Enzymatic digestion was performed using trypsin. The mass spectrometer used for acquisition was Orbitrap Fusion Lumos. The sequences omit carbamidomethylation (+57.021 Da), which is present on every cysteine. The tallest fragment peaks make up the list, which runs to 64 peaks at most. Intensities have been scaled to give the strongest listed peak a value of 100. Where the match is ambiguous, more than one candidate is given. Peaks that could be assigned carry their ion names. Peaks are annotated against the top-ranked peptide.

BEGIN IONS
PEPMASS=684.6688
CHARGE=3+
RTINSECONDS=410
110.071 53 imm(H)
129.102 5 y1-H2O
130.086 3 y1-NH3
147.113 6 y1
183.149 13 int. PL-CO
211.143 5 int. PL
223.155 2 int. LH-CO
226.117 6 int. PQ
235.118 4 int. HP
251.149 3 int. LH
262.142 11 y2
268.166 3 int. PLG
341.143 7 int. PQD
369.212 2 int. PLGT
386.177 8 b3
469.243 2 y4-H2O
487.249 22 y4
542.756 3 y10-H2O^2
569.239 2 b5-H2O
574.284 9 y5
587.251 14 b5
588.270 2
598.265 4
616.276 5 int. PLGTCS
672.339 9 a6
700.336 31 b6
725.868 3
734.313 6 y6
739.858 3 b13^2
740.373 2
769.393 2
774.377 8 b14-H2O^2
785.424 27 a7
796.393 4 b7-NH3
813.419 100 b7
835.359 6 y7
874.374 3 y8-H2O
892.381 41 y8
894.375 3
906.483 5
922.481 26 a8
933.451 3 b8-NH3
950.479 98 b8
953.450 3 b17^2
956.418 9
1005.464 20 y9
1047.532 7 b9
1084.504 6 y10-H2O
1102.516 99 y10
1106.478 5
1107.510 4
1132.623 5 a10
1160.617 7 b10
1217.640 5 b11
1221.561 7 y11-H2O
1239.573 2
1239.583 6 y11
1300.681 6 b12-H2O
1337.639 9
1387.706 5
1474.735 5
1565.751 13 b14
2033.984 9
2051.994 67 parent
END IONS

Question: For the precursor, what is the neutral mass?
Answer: 2050.985 Da, found by subtracting 1.00728 from the m/z and multiplying the difference by 3.

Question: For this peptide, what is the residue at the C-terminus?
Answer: Residue: lysine (K).

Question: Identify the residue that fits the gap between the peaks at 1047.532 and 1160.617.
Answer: Gap: 113.085 | Match: leucine or isoleucine (L/I) | Residue mass: 113.084

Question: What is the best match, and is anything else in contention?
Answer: RNDNSILHPLGTCSPQDK
Probability correct: 0.99

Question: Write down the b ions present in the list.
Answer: b3, b5, b6, b7, b8, b9, b10, b11, b13, b14 and b17.